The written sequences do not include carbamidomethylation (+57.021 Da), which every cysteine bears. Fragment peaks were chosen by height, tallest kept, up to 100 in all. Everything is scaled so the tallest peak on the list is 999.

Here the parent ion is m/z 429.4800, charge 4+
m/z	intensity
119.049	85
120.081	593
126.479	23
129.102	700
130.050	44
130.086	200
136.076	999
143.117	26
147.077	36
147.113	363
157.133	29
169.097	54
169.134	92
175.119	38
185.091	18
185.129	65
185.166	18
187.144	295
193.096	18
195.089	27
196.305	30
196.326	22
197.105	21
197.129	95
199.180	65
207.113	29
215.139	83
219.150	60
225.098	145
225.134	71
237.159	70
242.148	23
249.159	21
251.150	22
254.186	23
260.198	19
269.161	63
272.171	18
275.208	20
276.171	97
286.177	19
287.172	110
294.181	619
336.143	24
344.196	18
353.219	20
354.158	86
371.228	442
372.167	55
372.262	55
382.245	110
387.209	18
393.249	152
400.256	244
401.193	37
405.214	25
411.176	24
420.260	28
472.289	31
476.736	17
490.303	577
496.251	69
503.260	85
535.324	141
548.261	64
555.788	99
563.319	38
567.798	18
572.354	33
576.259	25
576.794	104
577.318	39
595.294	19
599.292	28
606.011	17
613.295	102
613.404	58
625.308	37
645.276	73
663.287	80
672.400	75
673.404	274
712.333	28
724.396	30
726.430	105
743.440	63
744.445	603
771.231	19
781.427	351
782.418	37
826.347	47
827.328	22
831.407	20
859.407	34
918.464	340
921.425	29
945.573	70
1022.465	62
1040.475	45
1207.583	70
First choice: GKTLYFSHGFSPVFK
Est. probability: 0.99
Modified residues: none | Formula: C84H119N19O20 | Matched intensity: 62% | Cleavages seen: 10 of 14 | From protein: Ketol-acid reductoisomerase, mitochondrial (SMACR_03111, A0A8S8ZUD5) | Species: Sordaria macrospora | Precursor neutral mass: 1713.891 Da
Peaks accounted for: 147.113 -> y1, 294.181 -> y2, 393.249 -> y3, 197.129 -> y3++, 490.303 -> y4, 724.396 -> y6, 781.427 -> y7, 503.260 -> y9++, 576.794 -> y10++, 287.172 -> b3, 400.256 -> b4, 563.319 -> b5, 496.251 -> b9++, 129.102 -> y1-H2O, 130.086 -> y1-NH3, 276.171 -> y2-H2O, 472.289 -> y4-H2O, 169.097 -> b2-NH3, 269.161 -> b3-H2O, 382.245 -> b4-H2O, 1207.583 -> b11-H2O, 372.262 -> a4, 535.324 -> a5, 185.091 -> int. SP, 187.144 -> int. TL-CO, 195.089 -> int. HG, 197.105 -> int. SH-CO, 215.139 -> int. TL, 225.098 -> int. SH, 344.196 -> int. PVF, 354.158 -> int. FSH-H2O, 372.167 -> int. FSH, 120.081 -> immonium F, 136.076 -> immonium Y

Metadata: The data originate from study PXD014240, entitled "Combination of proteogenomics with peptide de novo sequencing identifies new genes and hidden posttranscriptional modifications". Taxonomy: Sordaria macrospora. Conditions of this sample: strain: R19027 (wild type); genotype: wild type; genome: PRJNA391581; material: mycelium; time: 7 days; medium: BMM liquid medium; method: trypsin digestion, pH 8. The proteins underwent trypsin digestion.